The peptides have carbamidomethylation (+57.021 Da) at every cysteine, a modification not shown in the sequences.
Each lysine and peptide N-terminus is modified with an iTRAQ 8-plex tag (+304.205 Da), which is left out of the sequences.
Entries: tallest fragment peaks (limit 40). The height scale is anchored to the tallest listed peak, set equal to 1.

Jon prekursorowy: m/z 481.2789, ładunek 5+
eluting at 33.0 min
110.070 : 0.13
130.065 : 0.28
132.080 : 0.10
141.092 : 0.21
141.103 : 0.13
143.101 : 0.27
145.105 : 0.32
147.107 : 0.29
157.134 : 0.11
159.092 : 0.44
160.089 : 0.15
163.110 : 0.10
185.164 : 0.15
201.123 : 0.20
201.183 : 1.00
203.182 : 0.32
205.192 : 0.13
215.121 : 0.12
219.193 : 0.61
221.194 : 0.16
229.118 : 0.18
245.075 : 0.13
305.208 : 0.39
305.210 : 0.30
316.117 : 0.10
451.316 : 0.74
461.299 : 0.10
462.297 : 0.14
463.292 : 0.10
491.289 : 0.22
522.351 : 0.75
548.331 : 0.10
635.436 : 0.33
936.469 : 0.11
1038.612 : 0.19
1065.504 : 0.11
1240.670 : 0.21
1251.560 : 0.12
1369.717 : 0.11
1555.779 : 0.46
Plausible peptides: {"WKDSDEADLVLAK": "99%"}
Mods: only the fixed ones
Chemical formula: C87[13C]21H176N25[15N]3O32
Calculated monoisotopic mass: 2401.3621 Da
Backbone bonds with an ion: 9 of 12
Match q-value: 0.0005
Organism: Mus musculus
Stretches of unproven order: S4-D5, A7-D8, L9-V10
Ions assigned:
159.092 → Imm-W
305.210 → cleaved tag
451.316 → y1
462.297 → b2++
463.292 → a1
491.289 → b1
522.351 → y2
635.436 → y3
1038.612 → b3
1240.670 → b5
1369.717 → b6
1555.779 → b8

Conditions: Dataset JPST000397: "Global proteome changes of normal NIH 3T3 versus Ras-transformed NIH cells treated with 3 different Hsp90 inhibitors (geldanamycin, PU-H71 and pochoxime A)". Taxon: Mus musculus. Digestion: trypsin. The instrument was TripleTOF 5600.